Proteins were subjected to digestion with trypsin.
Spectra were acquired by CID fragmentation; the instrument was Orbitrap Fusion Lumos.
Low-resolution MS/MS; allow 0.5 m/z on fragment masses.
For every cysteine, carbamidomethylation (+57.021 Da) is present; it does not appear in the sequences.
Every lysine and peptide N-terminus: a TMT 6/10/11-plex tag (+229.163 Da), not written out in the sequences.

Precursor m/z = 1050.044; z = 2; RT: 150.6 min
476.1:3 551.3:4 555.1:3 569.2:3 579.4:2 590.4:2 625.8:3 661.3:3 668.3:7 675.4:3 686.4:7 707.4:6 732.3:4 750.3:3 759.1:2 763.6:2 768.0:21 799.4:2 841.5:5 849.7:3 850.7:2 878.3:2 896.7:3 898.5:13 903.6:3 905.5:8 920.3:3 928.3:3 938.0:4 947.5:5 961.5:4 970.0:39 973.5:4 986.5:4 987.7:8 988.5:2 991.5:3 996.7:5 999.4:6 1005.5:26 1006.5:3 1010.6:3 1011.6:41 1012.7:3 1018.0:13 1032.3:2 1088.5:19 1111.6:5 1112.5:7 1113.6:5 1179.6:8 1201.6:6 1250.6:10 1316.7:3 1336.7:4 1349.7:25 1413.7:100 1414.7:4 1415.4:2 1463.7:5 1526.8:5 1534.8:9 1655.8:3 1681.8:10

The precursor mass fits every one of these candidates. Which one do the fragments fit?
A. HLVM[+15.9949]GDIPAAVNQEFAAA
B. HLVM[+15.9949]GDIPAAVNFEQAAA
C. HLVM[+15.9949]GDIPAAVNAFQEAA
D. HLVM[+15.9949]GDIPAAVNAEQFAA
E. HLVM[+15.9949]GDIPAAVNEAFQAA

The answer is C, HLVM[+15.9949]GDIPAAVNAFQEAA.

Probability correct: 99%
What each peak is: 1011.6: b7 | 970.0: b16(2+) | 1005.5: b17(2+) | 1349.7: b11 | 768.0: b13(2+) | 1088.5: y11 | 898.5: b6 | 1681.8: b14 | 1250.6: b10 | 1534.8: b13 | 1179.6: b9 | 1201.6: y12 | 1463.7: b12 | 551.3: a3 | 973.5: y10-H2O | 1012.7: b7 iso1 | 991.5: y10 | 750.3: y7 | 1316.7: y13 | 579.4: b3